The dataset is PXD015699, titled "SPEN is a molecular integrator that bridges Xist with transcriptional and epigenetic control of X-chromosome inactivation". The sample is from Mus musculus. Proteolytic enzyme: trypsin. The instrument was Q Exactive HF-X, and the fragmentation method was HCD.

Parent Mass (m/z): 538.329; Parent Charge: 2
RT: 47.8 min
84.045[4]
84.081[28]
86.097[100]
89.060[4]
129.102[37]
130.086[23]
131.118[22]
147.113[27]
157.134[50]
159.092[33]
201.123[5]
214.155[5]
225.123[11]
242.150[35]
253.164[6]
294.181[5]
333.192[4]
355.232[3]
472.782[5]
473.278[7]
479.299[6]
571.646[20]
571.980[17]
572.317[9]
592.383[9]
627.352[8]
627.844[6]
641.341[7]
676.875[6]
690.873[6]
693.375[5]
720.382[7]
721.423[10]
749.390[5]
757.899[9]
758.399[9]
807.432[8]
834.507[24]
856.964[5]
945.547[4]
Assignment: LQIELGKFK - 99%
Modifications: none | Theoretical neutral mass: 1074.6437 Da | Explained intensity: 58% | Bond coverage: 6 of 8 | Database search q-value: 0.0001 | Observed mass: 1074.643 Da | Residues whose order the peaks leave open: L1-Q2, G6-K7
Assignments:
84.045  Imm-E-18
84.081  Imm-K-17
86.097  Imm-L/I
129.102  y1-18
130.086  y1-17
147.113  y1
214.155  a2
225.123  b2-17
242.150  b2
294.181  y2
333.192  internal-GKF
355.232  b3
472.782  y8-18^2
473.278  y8-17^2
479.299  y4
592.383  y5
721.423  y6
834.507  y7
945.547  y8-17